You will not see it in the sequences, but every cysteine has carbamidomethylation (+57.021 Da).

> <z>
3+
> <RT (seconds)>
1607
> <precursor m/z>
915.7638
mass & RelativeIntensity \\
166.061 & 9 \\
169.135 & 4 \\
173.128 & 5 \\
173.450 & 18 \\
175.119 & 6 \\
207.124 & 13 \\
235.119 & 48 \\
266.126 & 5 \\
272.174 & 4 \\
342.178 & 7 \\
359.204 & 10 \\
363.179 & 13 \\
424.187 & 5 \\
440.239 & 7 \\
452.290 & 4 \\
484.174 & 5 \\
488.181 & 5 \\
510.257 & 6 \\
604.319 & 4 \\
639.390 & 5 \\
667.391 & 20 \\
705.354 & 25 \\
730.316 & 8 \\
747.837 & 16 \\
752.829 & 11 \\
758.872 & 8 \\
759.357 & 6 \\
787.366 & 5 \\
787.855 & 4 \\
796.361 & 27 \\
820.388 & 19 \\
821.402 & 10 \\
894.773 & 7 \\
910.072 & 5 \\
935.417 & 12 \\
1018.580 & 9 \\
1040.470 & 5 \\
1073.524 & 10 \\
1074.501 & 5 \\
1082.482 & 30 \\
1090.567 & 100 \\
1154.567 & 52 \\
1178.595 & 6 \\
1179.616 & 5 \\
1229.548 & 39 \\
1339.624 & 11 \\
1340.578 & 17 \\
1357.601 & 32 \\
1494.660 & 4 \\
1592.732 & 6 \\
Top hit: RVPVSQPGM(ox)ADPHQFFDDTSSAPSR - very strong, 98%
Mass error: +3.0 ppm; Matched intensity: 74%; Bonds covered: 11 of 24; Order not fixed by the main ion series: R1-Q6, P7-D11, T19-A22, P23-S24
Marked peaks: 1090.57 is b11-CH4SO, 1154.57 is b11, 235.12 is int PH, 1229.55 is y11, 1357.60 is y12, 1082.48 is y10, 796.36 is y14^2, 705.35 is y7, 667.39 is b6, 820.39 is y8, 1340.58 is y12-NH3, 747.84 is y13^2, 363.18 is int PHQ, 207.12 is int PH-CO, 935.42 is y9, 359.20 is y3, 758.87 is b14^2, 342.18 is y3-NH3, 175.12 is y1, 787.37 is y14-H2O^2, 488.18 is int PGM(ox)AD, 266.13 is int HQ, 787.86 is y14-NH3^2, 1494.66 is y13

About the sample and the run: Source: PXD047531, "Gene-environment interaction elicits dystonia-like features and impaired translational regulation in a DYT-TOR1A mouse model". This sample is of Mus musculus origin. The sample: material: cerebral cortex; treatment: naive (no nerve injury); fraction: 5. Digestion enzyme: trypsin. How were the spectra acquired? On Orbitrap Fusion, using HCD.